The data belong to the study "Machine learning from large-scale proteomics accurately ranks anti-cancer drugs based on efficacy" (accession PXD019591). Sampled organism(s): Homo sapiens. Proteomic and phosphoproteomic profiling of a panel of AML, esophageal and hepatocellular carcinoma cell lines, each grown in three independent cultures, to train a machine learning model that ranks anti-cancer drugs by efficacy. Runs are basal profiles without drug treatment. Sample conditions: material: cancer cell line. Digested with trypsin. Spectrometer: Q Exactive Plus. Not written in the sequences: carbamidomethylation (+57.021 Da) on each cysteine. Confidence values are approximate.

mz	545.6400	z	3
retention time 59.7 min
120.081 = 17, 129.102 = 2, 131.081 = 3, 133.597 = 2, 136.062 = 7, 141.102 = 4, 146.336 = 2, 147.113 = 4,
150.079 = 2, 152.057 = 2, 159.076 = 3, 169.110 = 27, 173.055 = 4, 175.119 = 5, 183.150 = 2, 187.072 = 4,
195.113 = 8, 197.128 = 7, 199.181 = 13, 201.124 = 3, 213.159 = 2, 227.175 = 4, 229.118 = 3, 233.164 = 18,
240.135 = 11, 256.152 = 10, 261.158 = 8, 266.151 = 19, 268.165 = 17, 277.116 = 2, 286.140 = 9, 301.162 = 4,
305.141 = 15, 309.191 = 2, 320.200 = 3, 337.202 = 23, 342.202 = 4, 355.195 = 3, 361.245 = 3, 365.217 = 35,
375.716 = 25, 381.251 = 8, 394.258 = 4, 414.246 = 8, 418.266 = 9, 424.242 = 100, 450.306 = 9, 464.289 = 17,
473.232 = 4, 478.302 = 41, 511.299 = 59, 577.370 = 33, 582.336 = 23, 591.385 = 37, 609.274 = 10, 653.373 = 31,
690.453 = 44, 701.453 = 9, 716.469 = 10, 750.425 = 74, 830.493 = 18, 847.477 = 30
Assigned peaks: y1 = 175.119; y5 = 609.274; y5++ = 305.141; y9++ = 473.232; b2 = 197.128; b4 = 365.217; b5 = 464.289; b6 = 577.370; b7 = 690.453; y3-H3PO4 = 301.162; y4-H3PO4 = 414.246; y5-H3PO4 = 511.299; y5-H3PO4++ = 256.152; y6-H3PO4 = 582.336; y7-H3PO4 = 653.373; y8-H3PO4 = 750.425; y8-H3PO4++ = 375.716; y9-H3PO4 = 847.477; y9-H3PO4++ = 424.242; int(PP) = 195.113; int(II-CO) = 199.181; int(VI) = 213.159; int(II) = 227.175; int(PAA) = 240.135; int(PPA) = 266.151; int(PAV) = 268.165; int(PAVI) = 381.251; int(PPAVI) = 478.302; int(PPAVII) = 591.385
Shortlist:
  VPPAVIIPPAAPLS[+79.9663]GR	0.99
PTMs: phosphorylation on S14
Formula: C73H124N19O21P
Precursor error: +1.5 ppm
Bonds covered: 7 of 15
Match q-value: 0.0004
Protein: Serine/threonine-protein kinase WNK1 (WNK1, Q9H4A3)
Location: 2108-2123
Residues whose order the peaks leave open: V1-P2, P3-A4, P8-A11, P12-G15